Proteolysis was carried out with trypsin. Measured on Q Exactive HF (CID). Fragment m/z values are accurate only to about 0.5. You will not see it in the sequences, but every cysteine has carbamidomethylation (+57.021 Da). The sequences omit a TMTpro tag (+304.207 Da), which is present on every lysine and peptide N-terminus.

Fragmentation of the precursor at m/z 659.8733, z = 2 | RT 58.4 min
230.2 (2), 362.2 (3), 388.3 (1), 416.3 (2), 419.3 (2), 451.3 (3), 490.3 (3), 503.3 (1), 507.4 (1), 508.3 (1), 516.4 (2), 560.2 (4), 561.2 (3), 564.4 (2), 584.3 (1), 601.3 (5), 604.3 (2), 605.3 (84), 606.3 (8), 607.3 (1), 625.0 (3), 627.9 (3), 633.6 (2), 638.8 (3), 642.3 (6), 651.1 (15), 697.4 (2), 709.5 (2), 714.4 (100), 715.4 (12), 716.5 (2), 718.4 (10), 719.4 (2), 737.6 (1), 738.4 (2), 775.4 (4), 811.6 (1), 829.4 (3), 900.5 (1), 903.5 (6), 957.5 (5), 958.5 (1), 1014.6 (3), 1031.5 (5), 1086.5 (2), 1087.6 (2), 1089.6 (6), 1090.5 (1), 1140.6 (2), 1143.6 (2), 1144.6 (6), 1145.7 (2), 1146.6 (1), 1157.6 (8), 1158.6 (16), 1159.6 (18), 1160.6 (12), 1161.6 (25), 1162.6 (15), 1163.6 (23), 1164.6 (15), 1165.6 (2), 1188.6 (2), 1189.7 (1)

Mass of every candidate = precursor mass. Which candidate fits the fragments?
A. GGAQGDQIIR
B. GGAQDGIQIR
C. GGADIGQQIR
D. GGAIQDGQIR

C, that is, GGADIGQQIR. Compare the matched b and y ions: 8 for A, 10 for B, 15 for C and 11 for D.

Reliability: near certain, 99%
Ion assignments:
601.3  y5
714.4  y6
829.4  y7
957.5  y9
362.2  b1
490.3  b3
605.3  b4
718.4  b5
775.4  b6
903.5  b7
1031.5  b8
1144.6  b9
1014.6  b8-NH3
651.1  parent-H2O++
606.3  b4 13C
715.4  y6 13C
719.4  b5 13C
958.5  y9 13C
1145.7  b9 13C